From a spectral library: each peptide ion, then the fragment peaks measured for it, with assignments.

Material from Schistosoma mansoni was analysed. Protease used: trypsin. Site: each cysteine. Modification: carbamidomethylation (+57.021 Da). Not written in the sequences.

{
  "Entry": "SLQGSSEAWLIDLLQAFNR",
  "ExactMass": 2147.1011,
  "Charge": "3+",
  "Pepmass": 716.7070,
  "mz": [976.521,748.404,635.331,507.267,173.128,159.092,201.123,861.490,1089.598,199.180,436.226,501.796,896.912,175.118,804.283,228.133,341.216,342.201,439.953,509.253,289.161,399.542,299.170,271.944,242.150,211.145,200.139,215.139,217.082,217.136,216.097,172.845,156.547,185.128,172.115],
  "int": [999,821,790,677,467,398,263,250,241,226,224,209,207,205,173,149,149,148,132,130,129,128,112,100,99,99,90,89,89,81,73,68,68,67,65],
  "assignment": ["y8","y6","y5","y4","a2","imm. W","b2","y7","y9","","y3","","","y1","","","","internal-LID","","","y2","","internal-LQG","","internal-LQ","","","","internal-SE","","","","","",""]
}
Probability correct: 0.99